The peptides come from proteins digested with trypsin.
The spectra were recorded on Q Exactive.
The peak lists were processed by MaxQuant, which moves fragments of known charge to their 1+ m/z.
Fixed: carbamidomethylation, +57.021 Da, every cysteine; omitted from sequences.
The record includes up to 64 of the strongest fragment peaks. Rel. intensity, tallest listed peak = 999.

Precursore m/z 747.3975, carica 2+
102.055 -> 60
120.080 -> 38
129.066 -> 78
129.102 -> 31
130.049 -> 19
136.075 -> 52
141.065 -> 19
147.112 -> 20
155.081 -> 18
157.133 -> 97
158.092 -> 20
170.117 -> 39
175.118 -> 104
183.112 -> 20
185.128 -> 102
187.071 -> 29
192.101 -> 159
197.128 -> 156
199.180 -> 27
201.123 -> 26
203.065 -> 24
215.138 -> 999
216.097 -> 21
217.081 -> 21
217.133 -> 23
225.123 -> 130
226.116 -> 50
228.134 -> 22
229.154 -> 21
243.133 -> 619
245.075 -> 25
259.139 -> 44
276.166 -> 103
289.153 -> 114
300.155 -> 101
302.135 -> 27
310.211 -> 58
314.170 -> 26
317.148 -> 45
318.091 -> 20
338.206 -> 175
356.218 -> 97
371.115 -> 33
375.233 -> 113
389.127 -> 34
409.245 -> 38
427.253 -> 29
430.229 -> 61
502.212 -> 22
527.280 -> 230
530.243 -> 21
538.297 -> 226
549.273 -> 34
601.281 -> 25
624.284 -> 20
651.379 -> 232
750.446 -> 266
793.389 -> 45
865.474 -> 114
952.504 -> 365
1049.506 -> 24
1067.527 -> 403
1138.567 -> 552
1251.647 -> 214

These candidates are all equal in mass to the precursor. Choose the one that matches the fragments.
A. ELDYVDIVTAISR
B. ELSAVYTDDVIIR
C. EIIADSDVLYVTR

C
In terms of matched b and y ions, the counts are 4 for A, 3 for B and 14 for C.

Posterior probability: 99%
Peak identities: a(1) = 102.055 | immonium Y = 136.075 | IA-CO internal = 157.133 | y(1)-NH3 = 158.092 | y(1) = 175.118 | VT-H2O internal = 183.112 | IA internal = 185.128 | AD internal = 187.071 | VT internal = 201.123 | DS internal = 203.065 | a(2) = 215.138 | b(2)-H2O = 225.123 | b(2) = 243.133 | y(2)-NH3 = 259.139 | y(2) = 276.166 | IAD internal = 300.155 | SDV internal = 302.135 | DSD internal = 318.091 | b(3)-H2O = 338.206 | b(3) = 356.218 | y(3) = 375.233 | ADSD internal = 389.127 | b(4)-H2O = 409.245 | b(4) = 427.253 | y(4) = 538.297 | y(5) = 651.379 | y(6) = 750.446 | y(7) = 865.474 | y(8) = 952.504 | y(9) = 1067.527 | y(10) = 1138.567 | y(11) = 1251.647